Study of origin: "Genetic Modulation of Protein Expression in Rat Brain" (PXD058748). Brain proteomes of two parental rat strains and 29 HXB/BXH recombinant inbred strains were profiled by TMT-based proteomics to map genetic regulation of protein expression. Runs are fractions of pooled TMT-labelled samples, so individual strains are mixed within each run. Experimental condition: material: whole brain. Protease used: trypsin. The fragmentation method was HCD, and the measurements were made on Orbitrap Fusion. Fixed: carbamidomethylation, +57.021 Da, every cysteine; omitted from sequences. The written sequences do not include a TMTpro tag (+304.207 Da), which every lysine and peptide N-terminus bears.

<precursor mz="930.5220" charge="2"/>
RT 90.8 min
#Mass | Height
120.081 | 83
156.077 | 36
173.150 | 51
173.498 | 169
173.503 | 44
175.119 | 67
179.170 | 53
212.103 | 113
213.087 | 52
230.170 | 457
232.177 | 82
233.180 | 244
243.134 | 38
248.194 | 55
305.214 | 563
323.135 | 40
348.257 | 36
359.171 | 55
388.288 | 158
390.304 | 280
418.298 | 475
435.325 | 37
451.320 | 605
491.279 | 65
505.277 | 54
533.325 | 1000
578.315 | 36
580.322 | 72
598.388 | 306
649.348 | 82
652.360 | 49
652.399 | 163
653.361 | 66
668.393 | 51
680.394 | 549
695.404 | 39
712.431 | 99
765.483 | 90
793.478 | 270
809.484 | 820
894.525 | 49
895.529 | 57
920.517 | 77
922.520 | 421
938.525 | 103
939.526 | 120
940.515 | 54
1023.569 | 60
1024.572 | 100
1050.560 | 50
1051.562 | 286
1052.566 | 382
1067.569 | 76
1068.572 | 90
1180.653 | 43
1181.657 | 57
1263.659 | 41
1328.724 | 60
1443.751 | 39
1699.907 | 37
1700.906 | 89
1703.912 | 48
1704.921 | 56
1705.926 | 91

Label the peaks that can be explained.
y1	451.320
y2	598.388
y3	712.431
y4	809.484
y5	938.525
y6	1067.569
y7	1180.653
b1	418.298
b2	533.325
b3	680.394
b4	793.478
b5	922.520
b6	1051.562
y3-NH3	695.404
y5-H2O	920.517
a1	390.304
a3	652.399
a4	765.483
a5	894.525
a6	1023.569
int. PN	212.103
int. IE	243.134
int. PNF	359.171
Imm-F	120.081
whole tag	305.214
y5 M+1	939.526
y6 M+1	1068.572
y7 M+1	1181.657

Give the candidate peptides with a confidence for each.
LDFIEEPNFK
Probability correct: 99%

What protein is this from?
Voltage-dependent calcium channel subunit alpha-2/delta-2 (Cacna2d2, Q8CFG6), residues 192 to 201.

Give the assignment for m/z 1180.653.
What appears at m/z 1180.653 is y7, namely the last 7 residues (IEEPNFK), charge 1+.

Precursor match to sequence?
The calculated m/z is 930.5236, so the error is -1.7 ppm.

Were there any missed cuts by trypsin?
No missed cleavages.